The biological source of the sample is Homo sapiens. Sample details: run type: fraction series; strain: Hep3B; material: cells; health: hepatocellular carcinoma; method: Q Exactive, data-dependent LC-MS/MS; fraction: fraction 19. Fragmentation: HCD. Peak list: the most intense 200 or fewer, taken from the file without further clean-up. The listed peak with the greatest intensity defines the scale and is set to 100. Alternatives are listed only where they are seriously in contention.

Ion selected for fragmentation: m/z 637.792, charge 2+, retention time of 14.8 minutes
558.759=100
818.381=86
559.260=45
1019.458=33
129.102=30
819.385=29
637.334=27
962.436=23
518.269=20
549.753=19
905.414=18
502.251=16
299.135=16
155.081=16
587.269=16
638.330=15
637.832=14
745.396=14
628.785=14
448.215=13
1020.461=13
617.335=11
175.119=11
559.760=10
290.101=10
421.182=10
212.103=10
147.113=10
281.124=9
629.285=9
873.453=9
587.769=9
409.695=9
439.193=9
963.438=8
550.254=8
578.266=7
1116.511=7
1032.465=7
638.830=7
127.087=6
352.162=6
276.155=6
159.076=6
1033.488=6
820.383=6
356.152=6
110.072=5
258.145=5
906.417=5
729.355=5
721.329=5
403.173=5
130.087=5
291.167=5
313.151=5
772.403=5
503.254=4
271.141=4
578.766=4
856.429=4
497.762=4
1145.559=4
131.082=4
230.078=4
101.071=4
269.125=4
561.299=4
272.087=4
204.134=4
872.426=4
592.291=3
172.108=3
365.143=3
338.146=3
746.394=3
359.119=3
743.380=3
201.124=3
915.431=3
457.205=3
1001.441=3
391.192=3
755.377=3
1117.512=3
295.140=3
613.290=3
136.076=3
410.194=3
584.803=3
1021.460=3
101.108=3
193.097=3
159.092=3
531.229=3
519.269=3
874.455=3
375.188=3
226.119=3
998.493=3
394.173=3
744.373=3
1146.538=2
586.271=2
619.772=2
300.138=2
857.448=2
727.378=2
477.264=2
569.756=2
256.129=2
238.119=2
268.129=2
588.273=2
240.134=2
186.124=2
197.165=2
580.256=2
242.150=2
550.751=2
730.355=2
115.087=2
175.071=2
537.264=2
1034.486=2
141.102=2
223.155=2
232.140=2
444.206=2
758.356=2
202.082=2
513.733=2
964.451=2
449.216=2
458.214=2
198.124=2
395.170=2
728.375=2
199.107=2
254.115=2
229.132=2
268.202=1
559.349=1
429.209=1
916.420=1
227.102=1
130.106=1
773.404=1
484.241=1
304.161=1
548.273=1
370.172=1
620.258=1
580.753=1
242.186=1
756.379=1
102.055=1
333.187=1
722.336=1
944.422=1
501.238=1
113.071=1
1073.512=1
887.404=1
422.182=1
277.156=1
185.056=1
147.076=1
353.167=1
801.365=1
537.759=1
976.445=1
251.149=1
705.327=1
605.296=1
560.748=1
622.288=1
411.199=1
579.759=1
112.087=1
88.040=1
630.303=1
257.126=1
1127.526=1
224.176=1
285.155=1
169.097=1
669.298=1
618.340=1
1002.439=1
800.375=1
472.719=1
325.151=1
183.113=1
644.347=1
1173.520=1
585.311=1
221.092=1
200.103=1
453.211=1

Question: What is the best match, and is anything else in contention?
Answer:
1. TGPGGSPC(cam)LGSER - firm, 99%

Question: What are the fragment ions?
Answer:
immonium E	102.055
immonium R-NH3	112.087
internal GP-CO	127.087
a2	131.082
internal GP	155.081
b2	159.076
y1	175.119
internal GGS	202.082
internal GPG	212.103
b3-H2O	238.119
internal LGS-H2O	240.134
b3	256.129
internal LGS	258.145
internal GPGG	269.125
a4	285.155
b4-H2O	295.140
internal PGGS	299.135
internal PGGS isotope	300.138
y2	304.161
b4	313.151
b5-H2O	352.162
b5-H2O isotope	353.167
b5	370.172
y3	391.192
y7++	409.695
y7++ isotope	410.194
a6	429.209
b6-H2O	439.193
y8-H2O++	444.206
y4	448.215
y4 isotope	449.216
y8++	453.211
b6	457.205
y9-H2O++	472.719
y11-H2O++	549.753
y11-H2O++ isotope	550.254
y11-H2O++ 2nd isotope	550.751
y11++	558.759
y11++ isotope	559.260
y11++ 2nd isotope	559.760
y5	561.299
y12-H2O++	578.266
y12-H2O++ isotope	578.766
y12++	587.269
y12++ isotope	587.769
y12++ 2nd isotope	588.273
parent-H2O++	628.785
parent-H2O++ isotope	629.285
y6	721.329
y6 isotope	722.336
y7-H2O	800.375
y7	818.381
y7 isotope	819.385
y7 2nd isotope	820.383
y8-H2O	887.404
y8	905.414
y8 isotope	906.417
y9-H2O	944.422
y9	962.436
y9 isotope	963.438
y10-H2O	1001.441
y10-H2O isotope	1002.439
y10	1019.458
y10 isotope	1020.461
y10 2nd isotope	1021.460
y11	1116.511
y11 isotope	1117.512